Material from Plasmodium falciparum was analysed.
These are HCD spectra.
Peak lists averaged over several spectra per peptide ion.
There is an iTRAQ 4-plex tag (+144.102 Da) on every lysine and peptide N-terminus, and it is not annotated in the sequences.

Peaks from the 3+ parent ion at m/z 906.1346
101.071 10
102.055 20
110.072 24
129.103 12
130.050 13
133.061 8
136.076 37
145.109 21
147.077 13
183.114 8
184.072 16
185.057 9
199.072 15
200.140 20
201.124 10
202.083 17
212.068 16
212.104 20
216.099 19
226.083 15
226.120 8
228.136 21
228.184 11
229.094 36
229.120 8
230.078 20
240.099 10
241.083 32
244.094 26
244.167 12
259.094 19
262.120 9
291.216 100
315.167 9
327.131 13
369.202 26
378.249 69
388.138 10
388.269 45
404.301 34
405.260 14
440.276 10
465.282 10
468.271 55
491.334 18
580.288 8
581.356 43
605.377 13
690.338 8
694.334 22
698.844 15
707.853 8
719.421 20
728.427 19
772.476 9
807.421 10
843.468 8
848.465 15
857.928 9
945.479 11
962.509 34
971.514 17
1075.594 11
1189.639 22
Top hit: SHVLFNEQNNSININENNISK
P(correct): 99%
Molecular formula: C110[13C]6H186N34[15N]2O39
Theoretical neutral mass: 2715.3820 Da
Intensity explained: 63%
Bonds covered: 15 of 20
Stretches of unproven order: S1-H2, N6-E7, Q8-S11
Fragment matches:
291.216: y1
378.249: y2
491.334: y3
605.377: y4
719.421: y5
848.465: y6
962.509: y7
1075.594: y8
1189.639: y9
369.202: b2
468.271: b3
581.356: b4
728.427: b5
971.514: b7
707.853: b11(2+)
945.479: y7-NH3
698.844: b11-H2O(2+)
440.276: a3
183.114: int(SI-H2O)
184.072: int(NS-H2O)
200.140: int(IN-CO)
201.124: int(SI)
202.083: int(NS)
216.099: int(NE-CO)
226.083: int(NE-H2O)
228.136: int(IN)
229.094: int(NN)
244.094: int(NE)
262.120: int(FN)
315.167: int(NSI)
101.071: Imm-Q
102.055: Imm-E
110.072: Imm-H
145.109: cleaved tag